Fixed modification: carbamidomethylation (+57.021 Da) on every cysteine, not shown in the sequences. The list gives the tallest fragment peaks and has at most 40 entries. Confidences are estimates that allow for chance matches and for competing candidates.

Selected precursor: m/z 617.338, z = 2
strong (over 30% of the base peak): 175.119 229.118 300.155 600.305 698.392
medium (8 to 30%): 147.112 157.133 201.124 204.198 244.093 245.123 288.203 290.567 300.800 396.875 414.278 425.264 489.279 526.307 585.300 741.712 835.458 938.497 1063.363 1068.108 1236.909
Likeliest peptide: DLAVHTAHTLR
Certainty: 99%
Modified residues: none | Cleavages seen: 7 of 10 | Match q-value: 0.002 | From protein: Alanyl-tRNA editing protein Aarsd1 (Aarsd1, Q5XI97) | Protein positions: 295-305 | Organism: Rattus norvegicus | Stretches of unproven order: D1-L2, T6-A7, H8-T9
Identified fragments:
  175.119 y1
  201.124 a2
  229.118 b2
  288.203 y2
  300.155 b3
  526.307 y4
  698.392 y6
  835.458 y7

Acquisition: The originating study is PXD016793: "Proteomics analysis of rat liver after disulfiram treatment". Sample species: Rattus norvegicus. The sample: strain: Sprague-Dawley; material: liver; treatment: none (standard diet alone); dose: 0 mg/kg body weight; medium: standard diet; time: 12 weeks. Digestion enzyme: trypsin. MS/MS on Q Exactive, fragmentation by HCD.